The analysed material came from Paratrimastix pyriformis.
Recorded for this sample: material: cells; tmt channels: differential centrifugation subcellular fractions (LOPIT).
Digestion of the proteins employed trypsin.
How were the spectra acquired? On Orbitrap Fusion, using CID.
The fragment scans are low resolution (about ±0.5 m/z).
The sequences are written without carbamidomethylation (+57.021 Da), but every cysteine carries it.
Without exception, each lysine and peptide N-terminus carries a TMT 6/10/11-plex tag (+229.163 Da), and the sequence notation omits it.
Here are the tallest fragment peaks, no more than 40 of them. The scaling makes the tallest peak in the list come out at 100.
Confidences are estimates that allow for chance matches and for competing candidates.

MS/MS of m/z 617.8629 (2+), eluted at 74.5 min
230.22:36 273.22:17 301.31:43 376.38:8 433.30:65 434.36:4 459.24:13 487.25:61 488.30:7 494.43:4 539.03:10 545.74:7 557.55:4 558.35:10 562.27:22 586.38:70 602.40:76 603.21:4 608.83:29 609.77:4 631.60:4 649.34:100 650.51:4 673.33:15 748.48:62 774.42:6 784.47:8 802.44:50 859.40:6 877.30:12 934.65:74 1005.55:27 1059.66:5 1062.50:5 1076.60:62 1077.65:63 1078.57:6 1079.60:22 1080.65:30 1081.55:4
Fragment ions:
m/z 376.38: y1 +K
m/z 433.30: y2 +G
m/z 562.27: y3 +E
m/z 649.34: y4 +S
m/z 748.48: y5 +V
m/z 934.65: y6 +W
m/z 301.31: b1 +A
m/z 487.25: b2 +W
m/z 586.38: b3 +V
m/z 673.33: b4 +S
m/z 802.44: b5 +E
m/z 859.40: b6 +G
m/z 784.47: b5-H2O
m/z 273.22: a1
m/z 459.24: a2
m/z 558.35: a3
m/z 774.42: a5
m/z 608.83: prec-H2O^2
m/z 434.36: y2+i
m/z 488.30: b2+i
m/z 650.51: y4+i
Best hit: AWVSEGK (prob. 0.99)
Modified residues: only the fixed ones
Formula: C51[13C]8H93N11[15N]2O15
Calculated mass: 1233.7123 Da
Mass error: -0.9 ppm
Share of listed intensity explained: 64%
Backbone bonds with an ion: 6 of 6
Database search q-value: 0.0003
Species: Paratrimastix pyriformis
Measured neutral mass: 1233.711 Da